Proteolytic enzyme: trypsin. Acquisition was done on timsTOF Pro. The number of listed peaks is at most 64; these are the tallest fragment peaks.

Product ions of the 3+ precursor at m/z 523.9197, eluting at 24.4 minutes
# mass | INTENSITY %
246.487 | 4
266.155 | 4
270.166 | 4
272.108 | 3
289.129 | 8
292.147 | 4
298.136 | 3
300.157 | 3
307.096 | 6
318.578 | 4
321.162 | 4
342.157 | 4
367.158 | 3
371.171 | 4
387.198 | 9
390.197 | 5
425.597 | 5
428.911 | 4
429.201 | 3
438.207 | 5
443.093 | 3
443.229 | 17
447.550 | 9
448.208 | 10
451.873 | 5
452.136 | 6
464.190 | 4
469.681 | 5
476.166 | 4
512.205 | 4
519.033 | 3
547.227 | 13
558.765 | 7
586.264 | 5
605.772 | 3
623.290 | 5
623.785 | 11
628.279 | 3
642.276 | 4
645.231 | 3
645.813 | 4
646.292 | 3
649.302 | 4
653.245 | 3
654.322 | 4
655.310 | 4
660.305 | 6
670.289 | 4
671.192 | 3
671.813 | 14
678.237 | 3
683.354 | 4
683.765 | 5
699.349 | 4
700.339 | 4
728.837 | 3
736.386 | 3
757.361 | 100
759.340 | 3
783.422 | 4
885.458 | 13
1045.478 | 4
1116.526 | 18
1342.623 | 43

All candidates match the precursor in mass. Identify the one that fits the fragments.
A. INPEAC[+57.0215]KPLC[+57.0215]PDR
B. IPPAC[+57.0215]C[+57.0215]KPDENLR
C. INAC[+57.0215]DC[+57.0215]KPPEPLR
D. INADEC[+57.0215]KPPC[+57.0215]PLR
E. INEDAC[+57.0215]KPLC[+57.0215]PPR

Answer: A
b and y ions matched to peaks: 13 for A, 1 for B, 3 for C, 3 for D and 3 for E.

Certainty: 0.99
Matched peaks: 298.136 int PEA, 371.171 int PLC[+57.0215], 387.198 y3, 443.229 y7^2, 448.208 y11^3, 547.227 y4, 558.765 y9^2, 586.264 int PEAC[+57.0215]K, 623.290 y10^2, 660.305 y5, 671.813 y11^2, 728.837 y12^2, 757.361 y6, 885.458 y7, 1045.478 y8, 1116.526 y9, 1342.623 y11